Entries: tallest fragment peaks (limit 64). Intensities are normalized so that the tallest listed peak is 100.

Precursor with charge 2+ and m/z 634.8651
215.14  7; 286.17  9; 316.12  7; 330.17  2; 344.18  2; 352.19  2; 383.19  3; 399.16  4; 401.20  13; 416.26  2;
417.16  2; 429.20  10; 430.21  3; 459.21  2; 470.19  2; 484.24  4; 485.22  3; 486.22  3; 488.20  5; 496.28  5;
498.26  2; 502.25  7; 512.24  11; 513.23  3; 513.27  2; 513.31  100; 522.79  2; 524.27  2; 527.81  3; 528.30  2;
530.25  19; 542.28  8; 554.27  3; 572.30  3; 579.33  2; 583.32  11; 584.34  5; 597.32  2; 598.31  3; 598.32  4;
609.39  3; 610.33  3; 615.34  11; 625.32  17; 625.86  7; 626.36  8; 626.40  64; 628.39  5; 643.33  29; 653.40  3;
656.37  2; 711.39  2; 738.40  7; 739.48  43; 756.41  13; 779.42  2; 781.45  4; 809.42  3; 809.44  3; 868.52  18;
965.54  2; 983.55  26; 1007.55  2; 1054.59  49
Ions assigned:
416.26  y3 +QLR
513.31  y4 +P
626.40  y5 +L
739.48  y6 +I
868.52  y7 +E
983.55  y8 +D
1054.59  y9 +A
584.34  y10++ +L
215.14  b2 +TL
286.17  b3 +A
401.20  b4 +D
530.25  b5 +E
643.33  b6 +I
756.41  b7 +L
496.28  y4-NH3
965.54  y8-H2O
383.19  b4-H2O
512.24  b5-H2O
625.32  b6-H2O
738.40  b7-H2O
502.25  a5
615.34  a6
625.86  p-H2O++
429.20  int(LADE)
626.36  p-H2O++ isotope
Candidates, best first: {"TLADEILPQLR": "firm"}
Backbone bonds with an ion: 8 of 10; Observed mass: 1267.716 Da; Order not shown by the fragments: Q9-R11

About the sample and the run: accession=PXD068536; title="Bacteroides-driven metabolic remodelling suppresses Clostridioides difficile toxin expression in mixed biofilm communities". The specimen is from Phocaeicola dorei CL02T00C15. Recorded for this sample: strain: CL02T00C15; medium: SAB+ broth. Peptides were generated by digestion with trypsin. Measured on timsTOF Pro.